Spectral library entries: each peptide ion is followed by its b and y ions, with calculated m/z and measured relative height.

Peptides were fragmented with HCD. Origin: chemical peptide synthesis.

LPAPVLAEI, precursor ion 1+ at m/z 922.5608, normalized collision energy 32
211.144;214 = b2+
261.145;67 = y2+
282.181;291 = b3+
332.182;35 = y3+
379.234;204 = b4+
445.266;104 = y4+
478.302;999 = b5+
544.334;17 = y5+
591.386;451 = b6+
641.387;794 = y6+
662.424;317 = b7+
712.424;61 = y7+
791.466;352 = b8+
809.477;208 = y8+

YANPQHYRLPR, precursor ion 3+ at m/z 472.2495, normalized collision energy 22
175.119;3 = y1+
235.108;279 = b2+
271.182;7 = y4++
349.151;120 = b3+
352.714;22 = y5++
385.256;3 = y3+
421.243;27 = y6++
485.272;23 = y7++
515.746;2 = b8++
533.799;959 = y8++
590.820;999 = y9++
626.339;388 = y10++
711.321;3 = b6+

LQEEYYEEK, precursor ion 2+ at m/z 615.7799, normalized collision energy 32
147.113;186 = y1+
242.150;970 = b2+
276.155;471 = y2+
284.634;3 = y4++
366.166;18 = y5++
371.193;126 = b3+
405.198;390 = y3+
430.687;3 = y6++
500.235;25 = b4+
559.238;18 = y8++
568.261;567 = y4+
663.298;7 = b5+
731.325;425 = y5+
860.367;305 = y6+
955.404;4 = b7+
989.410;999 = y7+
1117.468;104 = y8+

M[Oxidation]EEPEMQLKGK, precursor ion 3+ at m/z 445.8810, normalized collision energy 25
147.113;29 = y1+
204.134;104 = y2+
223.160;16 = y4++
277.085;163 = b2+
287.190;31 = y5++
332.229;91 = y3+
352.710;149 = y6++
406.128;206 = b3+
417.231;23 = y7++
445.313;265 = y4+
465.758;999 = y8++
503.181;37 = b4+
530.279;95 = y9++
573.372;154 = y5+
594.800;69 = y10++
632.223;139 = b5+
704.412;120 = y6+
763.264;27 = b6+
833.455;32 = y7+
891.322;11 = b7+
930.508;31 = y8+